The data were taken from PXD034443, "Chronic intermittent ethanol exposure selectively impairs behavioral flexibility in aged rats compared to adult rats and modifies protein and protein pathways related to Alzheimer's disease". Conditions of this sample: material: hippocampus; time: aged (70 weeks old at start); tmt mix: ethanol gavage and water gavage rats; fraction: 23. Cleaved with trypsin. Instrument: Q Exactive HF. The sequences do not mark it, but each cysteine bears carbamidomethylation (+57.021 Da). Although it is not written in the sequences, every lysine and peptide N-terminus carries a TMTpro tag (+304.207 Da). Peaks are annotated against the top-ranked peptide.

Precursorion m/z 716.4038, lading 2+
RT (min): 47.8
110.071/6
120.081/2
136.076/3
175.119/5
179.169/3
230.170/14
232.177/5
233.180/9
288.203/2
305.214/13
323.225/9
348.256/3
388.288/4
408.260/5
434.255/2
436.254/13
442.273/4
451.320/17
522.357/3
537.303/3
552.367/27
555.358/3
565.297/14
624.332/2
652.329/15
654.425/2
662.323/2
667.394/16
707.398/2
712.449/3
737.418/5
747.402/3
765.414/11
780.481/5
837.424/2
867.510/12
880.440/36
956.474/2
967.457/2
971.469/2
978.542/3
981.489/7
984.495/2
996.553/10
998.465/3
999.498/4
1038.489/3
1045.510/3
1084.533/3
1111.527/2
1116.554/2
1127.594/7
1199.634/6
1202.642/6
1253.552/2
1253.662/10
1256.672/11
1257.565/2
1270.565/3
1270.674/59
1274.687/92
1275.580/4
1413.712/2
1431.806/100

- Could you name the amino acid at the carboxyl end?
  Residue: lysine (K).

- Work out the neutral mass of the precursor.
  Subtract 1.00728 from the m/z and multiply the result by 2: 1430.793 Da.

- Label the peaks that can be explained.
  - y(1) +K, 451.320
- y(2) +T, 552.367
- y(3) +D, 667.394
- y(4) +I, 780.481
- y(5) +S, 867.510
- y(5)(2+), 434.255
- y(6) +E, 996.553
- b(1) +M, 436.254
- b(2) +E, 565.297
- b(3) +S, 652.329
- b(4) +I, 765.414
- b(5) +D, 880.440
- b(6) +T, 981.489
- y(6)-H2O, 978.542
- b(4)-H2O, 747.402
- a(1), 408.260
- a(2), 537.303
- a(3), 624.332
- a(4), 737.418
- p-H2O(2+), 707.398
- p, 1431.806
- cleaved tag, 305.214

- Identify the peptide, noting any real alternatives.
  * MESIDTK, probability 99%

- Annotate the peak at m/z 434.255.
  The identity of the m/z 434.255 peak is y(5)(2+): the last 5 residues (SIDTK), charge 2+.